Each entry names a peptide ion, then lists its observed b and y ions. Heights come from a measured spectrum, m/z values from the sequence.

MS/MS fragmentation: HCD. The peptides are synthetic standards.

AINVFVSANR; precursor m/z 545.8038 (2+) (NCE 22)
185.128/12 <b2>
289.162/2 <y2>
299.171/26 <b3>
360.199/5 <y3>
398.240/20 <b4>
447.231/21 <y4>
453.743/7 <y8^2+>
545.308/36 <b5>
546.299/100 <y5>
644.377/5 <b6>
693.368/64 <y6>
731.409/4 <b7>
792.436/12 <y7>
802.446/2 <b8>
906.479/25 <y8>

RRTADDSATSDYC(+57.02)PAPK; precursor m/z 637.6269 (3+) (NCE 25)
244.166/100 <y2>
300.664/43 <b5^2+>
358.178/100 <b6^2+>
588.766/57 <b11^2+>
670.297/14 <b12^2+>
735.349/29 <y6>
750.313/43 <b13^2+>
834.358/100 <b15^2+>
1196.525/29 <y11>

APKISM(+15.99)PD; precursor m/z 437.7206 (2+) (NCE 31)
169.097/6 <b2>
231.098/100 <y2>
297.192/6 <b3>
322.675/2 <b6^2+>
378.133/2 <y3>
402.202/5 <y7^2+>
410.276/7 <b4>
497.308/5 <b5>
644.344/15 <b6>
706.344/6 <y6>
803.397/4 <y7>

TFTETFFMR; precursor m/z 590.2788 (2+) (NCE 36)
175.119/20 <y1>
249.123/29 <b2>
306.159/8 <y2>
350.171/3 <b3>
453.228/15 <y3>
479.214/4 <b4>
600.296/21 <y4>
701.344/53 <y5>
830.387/34 <y6>
931.434/100 <y7>
1078.503/3 <y8>

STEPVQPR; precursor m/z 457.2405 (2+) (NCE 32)
175.119/9 <y1>
189.087/14 <b2>
272.172/24 <y2>
298.679/27 <y5^2+>
400.230/15 <y3>
499.299/8 <y4>
596.352/100 <y5>
725.394/23 <y6>

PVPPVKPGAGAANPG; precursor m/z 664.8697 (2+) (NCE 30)
173.092/100 <y2>
197.128/20 <b2>
287.135/11 <y3>
294.181/8 <b3>
490.302/3 <b5>
518.283/5 <y12^2+>
521.806/8 <b12^2+>
566.809/85 <y13^2+>
578.827/16 <b13^2+>
627.354/4 <b14^2+>
711.342/7 <y9>
1035.558/10 <y12>
1042.604/7 <b12>
1132.611/18 <y13>
1156.647/16 <b13>

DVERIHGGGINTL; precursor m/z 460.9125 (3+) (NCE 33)
132.102/29 <y1>
215.103/4 <b2>
233.150/11 <y2>
375.698/12 <b6^2+>
404.209/13 <b7^2+>
432.720/22 <b8^2+>
461.230/100 <b9^2+>
500.246/11 <b4>
517.773/27 <b10^2+>
574.794/43 <b11^2+>
613.330/10 <b5>
625.318/3 <b12^2+>
750.389/12 <b6>
807.411/2 <b7>
864.432/1 <b8>
921.454/8 <b9>
1034.538/3 <b10>

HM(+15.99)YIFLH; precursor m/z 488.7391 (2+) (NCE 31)
156.077/100 <y1>
269.161/15 <y2>
285.102/16 <b2>
416.229/9 <y3>
448.165/10 <b3>
529.313/3 <y4>
561.249/13 <b4>
692.377/7 <y5>
708.317/13 <b5>
821.401/5 <b6>
839.412/3 <y6>

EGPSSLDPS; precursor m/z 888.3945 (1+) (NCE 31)
203.103/100 <y2>
284.124/16 <b3>
318.130/26 <y3>
371.156/23 <b4>
458.188/19 <b5>
571.272/23 <b6>
686.299/79 <b7>
702.330/30 <y7>

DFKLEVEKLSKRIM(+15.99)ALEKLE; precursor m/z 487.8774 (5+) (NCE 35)
148.060/90 <y1>
261.145/50 <y2>
263.103/13 <b2>
316.187/3 <y5^2+>
317.166/4 <b5^2+>
389.239/34 <y3>
391.198/10 <b3>
416.244/12 <y10^3+>
445.255/34 <y11^3+>
482.950/14 <y12^3+>
504.282/24 <b4>
518.282/100 <y4>
525.648/42 <y13^3+>
559.816/19 <y9^2+>
568.662/53 <y14^3+>
578.659/9 <b14^3+>
601.685/84 <y15^3+>
602.338/77 <b15^3+>
623.863/12 <y10^2+>
631.366/15 <y5>
633.324/32 <b5>
640.033/10 <b16^3+>
644.699/58 <y16^3+>
667.379/44 <y11^2+>
682.394/66 <y17^3+>
702.403/6 <y6>
723.921/30 <y12^2+>
725.092/11 <y18^3+>
725.745/7 <b18^3+>
787.969/11 <y13^2+>
852.490/6 <y14^2+>
966.545/4 <y16^2+>

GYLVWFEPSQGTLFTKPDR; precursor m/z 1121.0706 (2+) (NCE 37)
175.119/27 <y1>
221.092/55 <b2>
334.176/79 <b3>
387.199/33 <y3>
433.245/10 <b4>
515.294/11 <y4>
616.341/13 <y5>
619.324/8 <b5>
673.857/5 <y12^2+>
763.410/8 <y6>
766.392/5 <b6>
876.494/9 <y7>
977.541/5 <y8>
1034.563/17 <y9>
1162.621/5 <y10>
1249.654/9 <y11>
1346.706/100 <y12>
1475.749/22 <y13>
1622.817/26 <y14>
1808.897/15 <y15>

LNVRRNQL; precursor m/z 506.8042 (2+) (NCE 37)
132.102/2 <y1>
228.134/13 <b2>
320.206/4 <b5^2+>
377.228/10 <b6^2+>
393.241/4 <y6^2+>
441.257/3 <b7^2+>
450.262/100 <y7^2+>
530.305/3 <y4>